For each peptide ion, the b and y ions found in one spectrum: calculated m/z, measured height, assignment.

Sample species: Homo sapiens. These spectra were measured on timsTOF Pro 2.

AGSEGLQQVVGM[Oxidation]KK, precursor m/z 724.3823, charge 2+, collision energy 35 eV
```text
479.265; 35 <y4>
578.333; 45 <y5>
677.401; 72 <y6>
870.432; 100 <b9>
933.519; 37 <y8>
969.500; 75 <b10>
1026.521; 33 <b11>
1301.652; 37 <b13>
```

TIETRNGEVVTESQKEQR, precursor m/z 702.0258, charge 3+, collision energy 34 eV
```text
215.139; 34 <b2>
303.178; 21 <y2>
344.182; 19 <b3>
432.220; 77 <y3>
451.222; 54 <b8++>
500.757; 30 <b9++>
503.252; 31 <y8++>
552.786; 23 <y9++>
560.315; 19 <y4>
600.815; 44 <b11++>
688.374; 39 <y5>
715.373; 5 <b6>
752.374; 50 <y13++>
775.406; 24 <y6>
880.948; 30 <y15++>
901.437; 100 <b8>
901.450; 28 <b16++>
904.448; 30 <y7>
945.469; 23 <y16++>
965.479; 24 <b17++>
1000.506; 29 <b9>
1002.011; 27 <y17++>
1005.496; 16 <y8>
1099.574; 16 <b10>
1104.564; 32 <y9>
1200.622; 36 <b11>
1329.664; 11 <b12>
```

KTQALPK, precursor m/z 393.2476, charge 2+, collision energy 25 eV
```text
244.166; 35 <y2>
357.250; 16 <y3>
358.208; 10 <b3>
429.246; 7 <b4>
542.330; 40 <b5>
556.345; 51 <y5>
639.382; 8 <b6>
657.393; 100 <y6>
```

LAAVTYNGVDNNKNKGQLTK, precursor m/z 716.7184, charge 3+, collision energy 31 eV
```text
256.166; 77 <b3>
355.234; 57 <b4>
456.282; 72 <b5>
515.804; 40 <y9++>
546.325; 50 <y5>
619.345; 22 <b6>
674.420; 29 <y6>
679.873; 37 <y12++>
708.384; 53 <y13++>
765.405; 60 <y14++>
846.937; 78 <y15++>
889.478; 36 <b9>
897.461; 100 <y16++>
946.995; 38 <y17++>
950.997; 8 <b18++>
982.513; 57 <y18++>
1004.505; 8 <b10>
1018.032; 34 <y19++>
1030.600; 19 <y9>
1360.686; 9 <b13>
```

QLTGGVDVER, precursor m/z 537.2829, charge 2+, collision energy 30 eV
```text
242.150; 82 <b2>
403.230; 26 <y3>
457.241; 36 <b5>
518.257; 33 <y4>
556.309; 13 <b6>
617.325; 33 <y5>
671.336; 6 <b7>
674.347; 37 <y6>
731.368; 40 <y7>
832.416; 100 <y8>
899.447; 21 <b9>
945.500; 50 <y9>
```

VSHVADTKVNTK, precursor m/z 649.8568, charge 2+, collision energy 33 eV
```text
248.160; 74 <y2>
324.167; 100 <b3>
362.203; 42 <y3>
423.235; 76 <b4>
461.272; 17 <y4>
494.272; 36 <b5>
609.299; 67 <b6>
690.414; 72 <y6>
710.347; 50 <b7>
805.441; 81 <y7>
838.442; 60 <b8>
876.479; 83 <y8>
937.510; 18 <b9>
975.547; 33 <y9>
1051.553; 83 <b10>
1112.606; 60 <y10>
```

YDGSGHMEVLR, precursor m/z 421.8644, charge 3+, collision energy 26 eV
```text
279.098; 13 <b2>
288.203; 20 <y2>
336.119; 14 <b3>
387.271; 18 <y3>
392.710; 28 <y6++>
421.221; 34 <y7++>
464.737; 21 <y8++>
493.248; 57 <y9++>
516.314; 28 <y4>
550.761; 100 <y10++>
617.231; 13 <b6>
647.354; 93 <y5>
784.413; 24 <y6>
841.435; 24 <y7>
928.467; 12 <y8>
```

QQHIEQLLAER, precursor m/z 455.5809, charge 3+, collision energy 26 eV
```text
244.645; 23 <y4++>
375.199; 100 <y3>
382.688; 29 <b6++>
394.183; 26 <b3>
488.283; 45 <y4>
507.267; 8 <b4>
531.291; 28 <b9++>
554.809; 21 <y9++>
601.367; 44 <y5>
636.310; 17 <b5>
729.425; 33 <y6>
764.369; 39 <b6>
858.468; 4 <y7>
877.453; 33 <b7>
```

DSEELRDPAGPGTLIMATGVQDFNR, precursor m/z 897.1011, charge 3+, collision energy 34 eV
```text
436.230; 73 <y3>
612.778; 53 <b12++>
663.302; 43 <b13++>
730.337; 50 <b6>
778.384; 51 <y6>
835.406; 9 <y7>
841.906; 52 <b16++>
877.425; 100 <b17++>
927.949; 47 <b18++>
936.453; 25 <y8>
1007.490; 31 <y9>
1013.453; 42 <b9>
1138.531; 39 <y10>
```